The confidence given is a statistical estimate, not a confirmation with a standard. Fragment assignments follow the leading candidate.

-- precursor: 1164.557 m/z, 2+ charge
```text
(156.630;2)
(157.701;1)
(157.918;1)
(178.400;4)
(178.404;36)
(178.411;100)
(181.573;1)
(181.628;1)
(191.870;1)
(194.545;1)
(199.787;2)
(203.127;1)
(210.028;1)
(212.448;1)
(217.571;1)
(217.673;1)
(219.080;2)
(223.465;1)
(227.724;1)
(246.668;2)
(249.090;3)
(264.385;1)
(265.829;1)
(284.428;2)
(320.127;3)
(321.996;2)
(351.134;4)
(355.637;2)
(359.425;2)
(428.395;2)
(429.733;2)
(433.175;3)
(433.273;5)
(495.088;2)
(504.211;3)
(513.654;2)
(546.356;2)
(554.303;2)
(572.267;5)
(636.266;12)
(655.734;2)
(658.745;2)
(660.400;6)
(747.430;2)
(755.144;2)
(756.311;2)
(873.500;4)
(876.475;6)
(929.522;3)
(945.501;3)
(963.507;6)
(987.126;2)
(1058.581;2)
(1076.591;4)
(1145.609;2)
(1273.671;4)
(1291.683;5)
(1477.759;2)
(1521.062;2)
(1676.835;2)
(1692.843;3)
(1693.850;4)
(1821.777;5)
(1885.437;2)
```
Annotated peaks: 320.127 int. TM(ox)A, 351.134 y3, 433.175 int. PSTM(ox), 433.273 b1, 504.211 int. PSTM(ox)A, 546.356 b2, 572.267 y6-CH4SO, 636.266 y6, 660.400 b3, 747.430 b4, 876.475 b5, 945.501 b6-H2O, 963.507 b6, 1058.581 b7-H2O, 1076.591 b7, 1145.609 b8-H2O, 1273.671 b9-H2O, 1291.683 b9, 1477.759 b10, 1692.843 b12, 1693.850 b12 M+1
Putative peptide: (tmtpro)-QLNSESLSQWTNPSTM(ox)AN
Confidence in the match: 99%
Competing matches: n/a
Modifications: a TMTpro tag on the N-terminus and oxidation on M16
Explained intensity: 29%
Source protein: Serpin B5 (SERPINB5, P36952)
Protein's organism: Homo sapiens

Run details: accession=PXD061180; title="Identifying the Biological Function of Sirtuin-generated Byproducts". Organism of origin: Homo sapiens. Sample details: strain: HCT116; material: cell lysate; extract: soluble fraction after 48-58 °C heat gradient; multiplexed treatments: water control, O-acetyl-ADP-ribose, ADP-ribose, nicotinamide, NAD, AMP (1 mM each). The enzyme used for digestion was trypsin. These are HCD spectra acquired on Orbitrap Fusion Lumos.